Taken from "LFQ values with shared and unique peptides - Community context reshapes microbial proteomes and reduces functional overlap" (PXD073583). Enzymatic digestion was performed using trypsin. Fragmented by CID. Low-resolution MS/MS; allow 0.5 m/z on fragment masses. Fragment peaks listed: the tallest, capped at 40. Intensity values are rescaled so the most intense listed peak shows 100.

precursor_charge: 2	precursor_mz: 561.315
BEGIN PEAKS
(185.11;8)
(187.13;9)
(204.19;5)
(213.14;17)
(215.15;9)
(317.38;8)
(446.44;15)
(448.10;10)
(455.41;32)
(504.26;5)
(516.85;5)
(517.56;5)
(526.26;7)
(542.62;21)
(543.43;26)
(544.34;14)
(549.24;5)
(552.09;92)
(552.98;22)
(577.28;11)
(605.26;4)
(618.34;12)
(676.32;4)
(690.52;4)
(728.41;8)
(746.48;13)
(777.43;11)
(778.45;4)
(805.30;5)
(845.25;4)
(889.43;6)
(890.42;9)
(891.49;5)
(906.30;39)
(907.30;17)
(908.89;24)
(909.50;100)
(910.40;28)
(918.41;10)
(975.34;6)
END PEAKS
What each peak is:
  204.19 y2 +GK
  317.38 y3 +L
  618.34 y6 +TAE
  746.48 y7 +Q
  909.50 y8 +Y
  455.41 y8(2+)
  213.14 b2 +IV
  504.26 b4 +YQ
  605.26 b5 +T
  676.32 b6 +A
  805.30 b7 +E
  918.41 b8 +L
  975.34 b9 +G
  187.13 y2-17
  728.41 y7-18
  185.11 a2
  577.28 a5
  777.43 a7
  446.44 y4 or y8-18(2+)
  552.09 prec-18(2+)
  910.40 y8 iso1
Proposed sequence: IVYQTAELGK (prob. 99%)
PTMs: none
Formula: C51H84N12O16
Intensity explained: 63%
Cleavages seen: 8 of 9
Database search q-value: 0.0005
Source protein: M18 family aminopeptidase (SAMN02745229_02352, A0A1M5ZKM1)
Taxon: Butyrivibrio fibrisolvens
Stretches of unproven order: I1-V2